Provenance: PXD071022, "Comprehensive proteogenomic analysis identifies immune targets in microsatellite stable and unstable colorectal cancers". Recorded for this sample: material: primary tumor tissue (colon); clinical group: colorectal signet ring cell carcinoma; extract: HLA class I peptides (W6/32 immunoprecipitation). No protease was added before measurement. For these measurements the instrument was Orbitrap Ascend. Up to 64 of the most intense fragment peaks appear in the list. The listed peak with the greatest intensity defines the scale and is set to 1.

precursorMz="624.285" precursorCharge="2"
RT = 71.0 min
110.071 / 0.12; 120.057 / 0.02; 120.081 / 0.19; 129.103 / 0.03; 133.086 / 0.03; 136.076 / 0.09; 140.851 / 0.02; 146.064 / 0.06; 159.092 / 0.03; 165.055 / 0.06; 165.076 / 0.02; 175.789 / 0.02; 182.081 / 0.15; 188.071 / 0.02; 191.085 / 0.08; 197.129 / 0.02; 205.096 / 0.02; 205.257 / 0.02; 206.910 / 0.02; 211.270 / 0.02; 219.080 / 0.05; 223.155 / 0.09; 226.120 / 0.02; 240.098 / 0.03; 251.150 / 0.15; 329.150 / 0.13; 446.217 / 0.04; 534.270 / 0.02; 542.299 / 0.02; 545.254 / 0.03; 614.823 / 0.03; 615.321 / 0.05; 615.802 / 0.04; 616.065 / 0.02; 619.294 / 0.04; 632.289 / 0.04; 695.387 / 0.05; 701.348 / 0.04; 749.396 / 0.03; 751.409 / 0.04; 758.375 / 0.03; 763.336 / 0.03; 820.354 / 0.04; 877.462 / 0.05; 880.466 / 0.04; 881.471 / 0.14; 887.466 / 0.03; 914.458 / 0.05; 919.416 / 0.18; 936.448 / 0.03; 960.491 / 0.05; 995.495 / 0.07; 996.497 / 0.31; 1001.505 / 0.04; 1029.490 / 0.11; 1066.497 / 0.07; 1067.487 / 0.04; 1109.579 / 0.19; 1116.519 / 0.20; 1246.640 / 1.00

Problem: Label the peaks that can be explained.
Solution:
182.081 → y1 +Y
329.150 → y2 +F
914.458 → y8
1029.490 → y9 +D
1116.519 → y10 +S
219.080 → b2 +MS
763.336 → b7
820.354 → b8 +G
919.416 → b9 +V
1066.497 → b10 +F
695.387 → y6-NH3
191.085 → a2
120.081 → F immonium
136.076 → Y immonium

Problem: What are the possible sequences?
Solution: {"MSDSDKVGVFY": "99%"}